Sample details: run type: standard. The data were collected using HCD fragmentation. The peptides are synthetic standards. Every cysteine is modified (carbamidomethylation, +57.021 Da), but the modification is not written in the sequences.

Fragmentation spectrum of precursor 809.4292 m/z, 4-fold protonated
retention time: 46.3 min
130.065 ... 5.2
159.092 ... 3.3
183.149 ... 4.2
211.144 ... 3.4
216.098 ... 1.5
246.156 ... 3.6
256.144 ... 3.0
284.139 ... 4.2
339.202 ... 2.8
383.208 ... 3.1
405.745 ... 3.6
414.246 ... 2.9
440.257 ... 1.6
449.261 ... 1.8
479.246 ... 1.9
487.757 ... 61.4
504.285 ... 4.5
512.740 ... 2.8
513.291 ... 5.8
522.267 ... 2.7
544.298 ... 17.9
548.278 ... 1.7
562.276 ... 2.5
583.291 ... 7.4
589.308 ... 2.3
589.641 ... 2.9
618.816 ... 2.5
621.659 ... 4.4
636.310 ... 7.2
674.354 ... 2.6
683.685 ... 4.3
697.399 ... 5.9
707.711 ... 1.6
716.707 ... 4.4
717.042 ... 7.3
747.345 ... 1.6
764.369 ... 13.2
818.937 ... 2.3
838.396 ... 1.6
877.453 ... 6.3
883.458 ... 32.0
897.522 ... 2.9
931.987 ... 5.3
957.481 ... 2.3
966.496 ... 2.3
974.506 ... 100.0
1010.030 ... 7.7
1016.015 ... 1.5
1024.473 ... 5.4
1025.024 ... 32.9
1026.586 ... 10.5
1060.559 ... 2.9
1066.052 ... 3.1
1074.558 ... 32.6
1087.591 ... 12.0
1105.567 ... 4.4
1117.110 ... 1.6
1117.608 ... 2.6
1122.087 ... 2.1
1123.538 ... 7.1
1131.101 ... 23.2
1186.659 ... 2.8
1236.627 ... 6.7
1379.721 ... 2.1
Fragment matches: {"y2 +AR": 246.156, "y4 +FE": 522.267, "y5 +N": 636.310, "y6 +Q": 764.369, "y7 +L": 877.453, "y8 +P": 974.506, "y8²⁺": 487.757, "y9 +L": 1087.591, "y9²⁺": 544.298, "y10 +V": 1186.659, "y18²⁺": 1105.567, "b4": 414.246, "b7 +PSV": 697.399, "b8²⁺ +I": 405.745, "b9 +S": 897.522, "b9²⁺": 449.261, "b10²⁺ +Q": 513.291, "b13 +PEQ": 1379.721, "b15²⁺ +KE": 818.937, "b16²⁺ +E": 883.458, "b16³⁺": 589.308, "b17²⁺ +P": 931.987, "b17³⁺": 621.659, "b18²⁺ +W": 1025.024, "b18³⁺": 683.685, "b19²⁺ +V": 1074.558, "b19³⁺": 716.707, "b20²⁺ +L": 1131.101, "y6-NH3": 747.345, "y8-NH3": 957.481, "y8-NH3²⁺": 479.246, "b9-H2O²⁺": 440.257, "b10-H2O²⁺": 504.285, "b18-H2O²⁺": 1016.015, "b19-NH3²⁺": 1066.052, "b20-H2O²⁺": 1122.087, "internal LP-CO": 183.149, "internal LP": 211.144, "internal SQ": 216.098, "internal PW-CO": 256.144, "internal PW": 284.139, "internal PLQ": 339.202, "internal PWV": 383.208, "imm(W)": 159.092, "b16³⁺ M+1": 589.641, "b19³⁺ M+1": 717.042}
Interpretation: GISRPSVISQPEQKEEPWVLPLQNFEAR
Confidence in the match: 99%
Modified residues: none
Chemical formula: C145H228N40O44
Calculated mass: 3233.6833 Da
Error: +1.4 ppm
Matched intensity: 86%
Precursor neutral mass: 3233.688 Da
Stretches of unproven order: G1-R4, P5-V7, P11-Q13, K14-E15, F25-E26, A27-R28